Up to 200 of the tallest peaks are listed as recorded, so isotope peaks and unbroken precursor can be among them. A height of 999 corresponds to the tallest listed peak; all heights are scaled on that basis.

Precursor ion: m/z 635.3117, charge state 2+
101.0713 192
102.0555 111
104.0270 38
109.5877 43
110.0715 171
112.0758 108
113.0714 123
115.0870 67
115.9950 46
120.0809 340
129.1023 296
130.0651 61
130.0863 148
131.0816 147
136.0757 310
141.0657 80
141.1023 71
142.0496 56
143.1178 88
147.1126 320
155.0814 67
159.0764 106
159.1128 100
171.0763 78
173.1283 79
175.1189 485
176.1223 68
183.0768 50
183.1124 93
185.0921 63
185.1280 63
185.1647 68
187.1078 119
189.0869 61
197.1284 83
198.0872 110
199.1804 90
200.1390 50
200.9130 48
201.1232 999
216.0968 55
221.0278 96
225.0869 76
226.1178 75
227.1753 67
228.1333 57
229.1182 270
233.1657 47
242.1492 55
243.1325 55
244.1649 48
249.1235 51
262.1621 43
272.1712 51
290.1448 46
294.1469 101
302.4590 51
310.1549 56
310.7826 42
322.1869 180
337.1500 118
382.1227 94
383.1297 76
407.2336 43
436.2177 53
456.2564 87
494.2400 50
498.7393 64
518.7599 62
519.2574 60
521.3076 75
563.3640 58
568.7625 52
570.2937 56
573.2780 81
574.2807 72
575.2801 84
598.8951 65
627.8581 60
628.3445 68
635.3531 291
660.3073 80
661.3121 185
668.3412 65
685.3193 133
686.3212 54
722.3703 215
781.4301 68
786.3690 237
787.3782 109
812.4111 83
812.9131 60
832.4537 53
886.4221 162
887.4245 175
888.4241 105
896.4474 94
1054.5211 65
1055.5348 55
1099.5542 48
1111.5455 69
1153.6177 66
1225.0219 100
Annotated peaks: y1+ 147.1126; y4+ 521.3076; y5+ 668.3412; y6+ 781.4301; y7+ 896.4474; y9+ 1054.5211; y10+ 1111.5455; b2+ 159.0764; b3+ 216.0968; y1-H2O+ 129.1023; y1-NH3+ 130.0863; y7-CH4SO+ 832.4537; y9-H2O++ 518.7599; b2-H2O+ 141.0657; b3-H2O+ 198.0872; b8-CH4SO+ 685.3193; a2+ 131.0816; Imm-F 120.0809; y9-H2O++ M+1 519.2574; b8-CH4SO+ M+1 686.3212
Rank 1: GTGGTDLM[Oxidation]NFLK (confidence 0.99)
Molecular formula: C54H88N14O19S
Calculated mass: 1268.6071 Da
Mass error: +1.4 ppm
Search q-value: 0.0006
From protein: Indoleamine 2,3-dioxygenase 1 (IDO1, P14902)
Residues: 378-389
Taxon: Homo sapiens
Measured neutral mass: 1268.609 Da
Residues whose order the peaks leave open: G1-T2, G4-T5, N9-L11

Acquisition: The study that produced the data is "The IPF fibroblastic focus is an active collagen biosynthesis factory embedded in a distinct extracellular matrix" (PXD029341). The biological material was derived from Homo sapiens. Conditions of this sample: material: lung tissue, laser capture microdissected; clinical group: non-fibrotic control. Digested with trypsin. The fragmentation method was HCD, and the measurements were made on Q Exactive HF.